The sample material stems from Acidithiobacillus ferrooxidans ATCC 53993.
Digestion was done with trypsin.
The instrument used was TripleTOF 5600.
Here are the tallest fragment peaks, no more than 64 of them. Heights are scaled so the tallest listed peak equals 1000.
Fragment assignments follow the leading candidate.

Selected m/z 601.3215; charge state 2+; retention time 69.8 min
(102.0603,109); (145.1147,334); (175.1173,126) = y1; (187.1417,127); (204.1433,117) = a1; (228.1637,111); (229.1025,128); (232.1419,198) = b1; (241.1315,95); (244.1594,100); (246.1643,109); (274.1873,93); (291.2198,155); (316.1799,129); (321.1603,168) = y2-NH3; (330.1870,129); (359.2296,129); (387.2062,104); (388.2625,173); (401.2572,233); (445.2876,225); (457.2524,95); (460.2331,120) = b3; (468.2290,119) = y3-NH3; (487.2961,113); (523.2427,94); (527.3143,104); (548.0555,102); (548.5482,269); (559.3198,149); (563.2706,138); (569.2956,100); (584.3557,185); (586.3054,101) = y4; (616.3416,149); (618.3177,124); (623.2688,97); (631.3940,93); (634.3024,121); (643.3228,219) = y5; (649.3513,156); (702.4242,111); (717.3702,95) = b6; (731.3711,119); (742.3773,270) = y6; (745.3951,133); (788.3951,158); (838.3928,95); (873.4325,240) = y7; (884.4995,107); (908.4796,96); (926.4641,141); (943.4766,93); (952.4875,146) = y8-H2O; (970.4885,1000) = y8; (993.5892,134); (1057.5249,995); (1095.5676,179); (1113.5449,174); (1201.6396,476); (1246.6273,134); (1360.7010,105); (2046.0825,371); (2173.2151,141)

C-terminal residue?
R (arginine).

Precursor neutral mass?
The neutral mass is 1200.628 Da, from (m/z − 1.00728) × 2.

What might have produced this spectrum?
1) [iTRAQ4plex]-SPMVGTFYR	0.99

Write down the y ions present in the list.
y1, y4, y5, y6, y7 and y8.

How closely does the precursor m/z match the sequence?
Calc. m/z 601.3114, error +16.7 ppm.

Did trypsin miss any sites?
None were missed.

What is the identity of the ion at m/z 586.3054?
Assignment for m/z 586.3054: y4, i.e. the last 4 residues (TFYR), charge 1+.